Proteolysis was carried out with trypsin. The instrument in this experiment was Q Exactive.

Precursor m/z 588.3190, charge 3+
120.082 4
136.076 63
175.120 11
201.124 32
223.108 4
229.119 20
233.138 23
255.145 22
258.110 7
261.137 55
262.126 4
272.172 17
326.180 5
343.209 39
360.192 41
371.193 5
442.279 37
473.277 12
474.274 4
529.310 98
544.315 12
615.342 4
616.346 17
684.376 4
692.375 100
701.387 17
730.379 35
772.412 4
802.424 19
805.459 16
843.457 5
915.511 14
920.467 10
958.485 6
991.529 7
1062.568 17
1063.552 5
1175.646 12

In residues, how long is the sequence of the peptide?
Its length is 16 residues.

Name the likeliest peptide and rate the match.
VEPYVIAADIYSVAPR
How sure: 0.99

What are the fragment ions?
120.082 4 ?
136.076 63 immonium Y
175.120 11 y1
201.124 32 a2
223.108 4 ?
229.119 20 b2
233.138 23 ?
255.145 22 y2-NH3
258.110 7 internal AAD
261.137 55 ?
262.126 4 ?
272.172 17 y2
326.180 5 y3-NH3
343.209 39 y3
360.192 41 internal PYV
371.193 5 internal IAAD
442.279 37 y4
473.277 12 internal PYVI
474.274 4 ?
529.310 98 y5
544.315 12 internal PYVIA
615.342 4 ?
616.346 17 ?
684.376 4 ?
692.375 100 y6
701.387 17 b6
730.379 35 ?
772.412 4 ?
802.424 19 ?
805.459 16 y7
843.457 5 b8
915.511 14 ?
920.467 10 ?
958.485 6 b9
991.529 7 y9
1062.568 17 y10
1063.552 5 ?
1175.646 12 y11

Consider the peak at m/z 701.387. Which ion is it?
m/z: 701.387 | Ion: b6 | Description: the first 6 residues (VEPYVI), charge 1+

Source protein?
Cyclic beta 1-2 glucan synthetase (BruAb1_0108, Q57FR0), residues 2750 to 2765.

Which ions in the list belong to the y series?
y1, y2, y3, y4, y5, y6, y7, y9, y10 and y11.